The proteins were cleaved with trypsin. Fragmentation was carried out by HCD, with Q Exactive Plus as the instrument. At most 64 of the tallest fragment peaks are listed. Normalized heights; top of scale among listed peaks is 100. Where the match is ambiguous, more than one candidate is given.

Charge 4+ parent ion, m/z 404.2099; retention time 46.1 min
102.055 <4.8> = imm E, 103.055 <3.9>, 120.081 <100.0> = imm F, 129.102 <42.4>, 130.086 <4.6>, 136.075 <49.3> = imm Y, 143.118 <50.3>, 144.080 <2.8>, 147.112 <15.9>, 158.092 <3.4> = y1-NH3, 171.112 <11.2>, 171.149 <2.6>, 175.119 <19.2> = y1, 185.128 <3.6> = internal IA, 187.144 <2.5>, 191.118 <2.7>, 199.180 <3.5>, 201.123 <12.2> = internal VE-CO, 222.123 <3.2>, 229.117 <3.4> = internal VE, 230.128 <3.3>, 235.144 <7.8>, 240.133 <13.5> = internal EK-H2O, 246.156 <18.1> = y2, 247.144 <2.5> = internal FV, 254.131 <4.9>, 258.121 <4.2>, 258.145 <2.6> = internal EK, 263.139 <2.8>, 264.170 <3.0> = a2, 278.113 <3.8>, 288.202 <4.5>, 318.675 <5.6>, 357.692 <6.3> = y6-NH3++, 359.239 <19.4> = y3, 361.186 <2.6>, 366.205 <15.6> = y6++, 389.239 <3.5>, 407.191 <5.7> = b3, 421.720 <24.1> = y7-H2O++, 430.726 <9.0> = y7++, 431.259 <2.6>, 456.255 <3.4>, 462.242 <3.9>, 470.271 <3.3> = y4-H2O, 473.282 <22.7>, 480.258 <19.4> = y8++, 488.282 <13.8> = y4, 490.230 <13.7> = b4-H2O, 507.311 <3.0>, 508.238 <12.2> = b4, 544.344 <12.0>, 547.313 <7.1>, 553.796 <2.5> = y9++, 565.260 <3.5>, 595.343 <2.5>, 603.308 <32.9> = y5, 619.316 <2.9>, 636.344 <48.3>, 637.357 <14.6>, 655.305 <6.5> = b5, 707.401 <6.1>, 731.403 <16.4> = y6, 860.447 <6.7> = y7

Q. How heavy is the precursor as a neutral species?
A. 1612.810 Da. Working: subtract the proton mass 1.00728 from the m/z, then multiply by 4.

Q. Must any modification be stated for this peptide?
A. Modifications to report: none.

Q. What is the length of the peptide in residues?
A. The peptide has 13 residues.

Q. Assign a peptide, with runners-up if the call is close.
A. {"KYDTFVEKDEIAR": "confident, 99%"}

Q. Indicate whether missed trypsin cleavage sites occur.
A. The missed-cleavage count is 2, with no cut after K1 and K8.